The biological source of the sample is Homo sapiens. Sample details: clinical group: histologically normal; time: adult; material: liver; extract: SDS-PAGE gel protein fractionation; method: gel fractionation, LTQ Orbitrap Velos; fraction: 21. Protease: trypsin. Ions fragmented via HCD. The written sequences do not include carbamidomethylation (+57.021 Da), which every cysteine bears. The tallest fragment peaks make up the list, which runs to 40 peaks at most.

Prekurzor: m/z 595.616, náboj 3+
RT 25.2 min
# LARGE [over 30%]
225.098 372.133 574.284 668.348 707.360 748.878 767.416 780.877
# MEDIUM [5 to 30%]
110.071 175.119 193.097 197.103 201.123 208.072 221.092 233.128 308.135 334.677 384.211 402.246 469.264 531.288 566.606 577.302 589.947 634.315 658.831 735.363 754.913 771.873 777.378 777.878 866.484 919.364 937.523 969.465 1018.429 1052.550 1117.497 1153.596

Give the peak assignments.
175.119: y1 +R; 402.246: y3 +VQ; 531.288: y4 +E; 668.348: y5 +H; 334.677: y5^2+; 767.416: y6 +V; 384.211: y6^2+; 866.484: y7 +V; 937.523: y8 +A; 469.264: y8^2+; 1052.550: y9 +D; 1153.596: y10 +T; 577.302: y10^2+; 658.831: y11^2+ +Y; 707.360: y12^2+ +P; 780.877: y13^2+ +M[Oxidation]; 566.606: y14^3+ +H; 225.098: b2 +SH; 372.133: b3 +M[Oxidation]; 919.364: b8; 1018.429: b9 +V; 1117.497: b10 +V; 748.878: y13-CH4SO^2+; 771.873: y13-H2O^2+; 308.135: b3-CH4SO; 197.103: a2; 574.284: precursor-CH4SO^3+; 589.947: precursor-NH3^3+; 110.071: immonium H

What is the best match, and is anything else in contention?
1) SHM[Oxidation]PYTDAVVHEVQR: confident